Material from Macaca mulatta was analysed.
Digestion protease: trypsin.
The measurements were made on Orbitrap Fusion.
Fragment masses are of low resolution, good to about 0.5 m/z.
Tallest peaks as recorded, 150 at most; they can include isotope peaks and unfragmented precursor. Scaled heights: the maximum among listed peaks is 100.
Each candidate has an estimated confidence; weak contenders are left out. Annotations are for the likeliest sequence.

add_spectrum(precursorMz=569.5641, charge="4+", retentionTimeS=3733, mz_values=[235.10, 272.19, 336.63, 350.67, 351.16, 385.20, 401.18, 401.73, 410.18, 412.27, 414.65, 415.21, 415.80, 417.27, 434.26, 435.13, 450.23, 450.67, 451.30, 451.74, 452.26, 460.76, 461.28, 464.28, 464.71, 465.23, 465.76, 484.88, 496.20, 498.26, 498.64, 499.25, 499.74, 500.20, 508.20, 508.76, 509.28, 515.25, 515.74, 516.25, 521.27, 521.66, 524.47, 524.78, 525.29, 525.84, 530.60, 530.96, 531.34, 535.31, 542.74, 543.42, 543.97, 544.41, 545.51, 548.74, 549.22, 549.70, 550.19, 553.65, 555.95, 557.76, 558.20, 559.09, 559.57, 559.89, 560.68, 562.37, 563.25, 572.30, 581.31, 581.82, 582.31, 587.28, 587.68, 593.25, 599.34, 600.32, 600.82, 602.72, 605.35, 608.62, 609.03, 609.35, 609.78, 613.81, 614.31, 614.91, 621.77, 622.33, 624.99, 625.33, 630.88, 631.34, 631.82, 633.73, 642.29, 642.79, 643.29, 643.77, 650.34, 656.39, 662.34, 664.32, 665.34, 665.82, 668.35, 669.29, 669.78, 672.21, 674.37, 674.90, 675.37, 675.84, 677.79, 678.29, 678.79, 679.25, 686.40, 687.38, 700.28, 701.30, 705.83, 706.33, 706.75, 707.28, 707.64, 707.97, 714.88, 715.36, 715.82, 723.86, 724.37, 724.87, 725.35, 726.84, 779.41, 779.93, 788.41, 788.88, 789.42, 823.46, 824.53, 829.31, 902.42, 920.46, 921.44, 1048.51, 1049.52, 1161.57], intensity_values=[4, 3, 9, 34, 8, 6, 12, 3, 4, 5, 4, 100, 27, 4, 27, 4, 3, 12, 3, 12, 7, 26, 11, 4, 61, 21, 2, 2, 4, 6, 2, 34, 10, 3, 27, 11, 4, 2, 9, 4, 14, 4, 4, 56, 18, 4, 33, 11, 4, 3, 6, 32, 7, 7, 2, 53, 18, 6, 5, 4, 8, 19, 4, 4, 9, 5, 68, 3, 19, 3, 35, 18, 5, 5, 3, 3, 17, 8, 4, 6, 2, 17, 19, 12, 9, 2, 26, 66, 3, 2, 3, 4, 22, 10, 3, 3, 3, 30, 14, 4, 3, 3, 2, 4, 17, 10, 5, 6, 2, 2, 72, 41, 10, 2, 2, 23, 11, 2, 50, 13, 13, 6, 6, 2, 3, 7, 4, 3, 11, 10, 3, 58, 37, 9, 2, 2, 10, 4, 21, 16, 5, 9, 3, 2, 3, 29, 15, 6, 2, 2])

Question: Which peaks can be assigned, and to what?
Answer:
* 415.21 = b4^2
* 674.37 = y13^2
* 464.71 = b5^2
* 723.86 = y14^2
* 524.78 = y10^2
* 686.40 = y6
* 581.31 = y11^2
* 350.67 = b3^2 or y10^3
* 530.60 = b12^3
* 642.79 = b9^2
* 920.46 = y8
* 508.20 = b6^2
* 434.26 = b1
* 460.76 = y8^2
* 614.31 = b8^2
* 678.29 = b10^2
* 630.88 = y12^2
* 788.41 = y15^2
* 557.76 = b7^2
* 563.25 = b2
* 599.34 = y5
* 700.28 = b3
* 687.38 = y6 13C
* 823.46 = y7
* 600.32 = y5 13C
* 701.30 = b3 13C
* 1048.51 = y10
* 385.20 = y3
* 498.26 = y4
* 435.13 = b1 13C
* 535.31 = a2
* 272.19 = y2
* 824.53 = y7 13C
* 829.31 = b4
* 1161.57 = y11
* 1049.52 = y10 13C

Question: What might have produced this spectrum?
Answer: (+304.21)-EEHEVSVLGAPHSTILPR
Chance of being right: 99%

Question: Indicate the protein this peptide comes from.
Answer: Interferon induced transmembrane protein 3 (LOC697687, A0A5F7ZFV2), residues 4 to 21; the same sequence is also encoded elsewhere (other genes: 1).